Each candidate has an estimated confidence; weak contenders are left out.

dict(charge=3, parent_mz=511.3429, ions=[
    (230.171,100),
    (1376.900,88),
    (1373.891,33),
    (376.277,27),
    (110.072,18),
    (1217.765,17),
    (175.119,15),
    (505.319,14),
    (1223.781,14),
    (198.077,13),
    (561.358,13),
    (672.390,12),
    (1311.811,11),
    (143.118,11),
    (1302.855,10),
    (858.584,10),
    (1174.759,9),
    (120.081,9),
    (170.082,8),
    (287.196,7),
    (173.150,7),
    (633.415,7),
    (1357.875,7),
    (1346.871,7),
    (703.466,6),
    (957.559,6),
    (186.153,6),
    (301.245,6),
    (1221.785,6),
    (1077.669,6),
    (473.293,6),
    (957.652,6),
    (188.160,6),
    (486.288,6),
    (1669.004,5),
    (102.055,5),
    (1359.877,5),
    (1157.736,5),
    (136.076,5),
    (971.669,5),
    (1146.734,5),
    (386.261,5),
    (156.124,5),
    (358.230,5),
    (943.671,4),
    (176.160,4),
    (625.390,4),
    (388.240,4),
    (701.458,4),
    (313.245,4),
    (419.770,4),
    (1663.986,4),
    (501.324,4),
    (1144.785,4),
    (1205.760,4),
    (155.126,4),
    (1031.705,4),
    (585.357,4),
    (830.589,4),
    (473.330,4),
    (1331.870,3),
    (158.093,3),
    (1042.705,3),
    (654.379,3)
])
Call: [+229.1629]-GTLK[+229.1629]IANK[+229.1629]
Match confidence: 90%
Alternative assignments: none close
Calculated monoisotopic mass: 1531.0066 Da | Error: +0.2 ppm | From protein: Replication protein A 70 kDa DNA-binding subunit (RPA1, P27694) | Taxon: Homo sapiens
Interpreted peaks: 376.277 [y1] | 561.358 [y3] | 1031.705 [y5] | 1144.785 [y6] | 287.196 [b1] | 388.240 [b2] | 501.324 [b3] | 858.584 [b4] | 971.669 [b5] | 1042.705 [b6] | 473.293 [y2-NH3] | 473.330 [a3] | 830.589 [a4] | 943.671 [a5] | 230.171 [cleaved tag]

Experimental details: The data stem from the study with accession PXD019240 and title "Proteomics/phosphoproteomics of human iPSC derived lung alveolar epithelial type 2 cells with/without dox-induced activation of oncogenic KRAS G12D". Sample source (organism): Homo sapiens. Sample conditions: strain: iPSC line with NKX2-1 GFP and SFTPC tdTomato reporters; material: iPSC-derived alveolar epithelial type 2 cells; genotype: doxycycline-inducible KRAS G12D in AAVS1; extract: whole proteome; tmt mix: doxycycline vs vehicle. Digestion of the proteins employed trypsin. MS instrument: Q Exactive HF-X. Fragment peaks have been charge-reduced to 1+ wherever their charge could be determined.